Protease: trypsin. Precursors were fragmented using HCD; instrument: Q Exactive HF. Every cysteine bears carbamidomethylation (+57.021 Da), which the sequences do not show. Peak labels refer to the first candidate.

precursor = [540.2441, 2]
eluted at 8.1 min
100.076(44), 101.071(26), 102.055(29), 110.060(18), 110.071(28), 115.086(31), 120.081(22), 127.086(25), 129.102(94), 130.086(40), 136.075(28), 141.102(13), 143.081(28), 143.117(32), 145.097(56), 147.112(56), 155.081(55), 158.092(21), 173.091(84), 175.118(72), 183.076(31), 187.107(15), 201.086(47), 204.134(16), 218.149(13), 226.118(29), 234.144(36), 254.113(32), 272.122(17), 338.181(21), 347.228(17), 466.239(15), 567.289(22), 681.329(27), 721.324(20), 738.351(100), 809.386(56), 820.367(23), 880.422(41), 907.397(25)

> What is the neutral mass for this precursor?
1078.474 Da, obtained as 2 × (m/z − 1.00728).

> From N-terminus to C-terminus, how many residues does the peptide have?
It has 11 residues.

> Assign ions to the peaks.
147.112 y1 +K | 234.144 y2 +S | 347.228 y3 +I | 820.367 y8 | 907.397 y9 +S | 173.091 b2 +AT | 129.102 y1-H2O | 130.086 y1-NH3 | 155.081 b2-H2O | 145.097 a2

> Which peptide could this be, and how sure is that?
ATSGDDADISK
Reliability: high
Competing matches: n/a

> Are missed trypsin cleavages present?
Missed cleavages: none.

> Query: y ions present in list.
y1, y2, y3, y8 and y9.

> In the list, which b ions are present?
b2.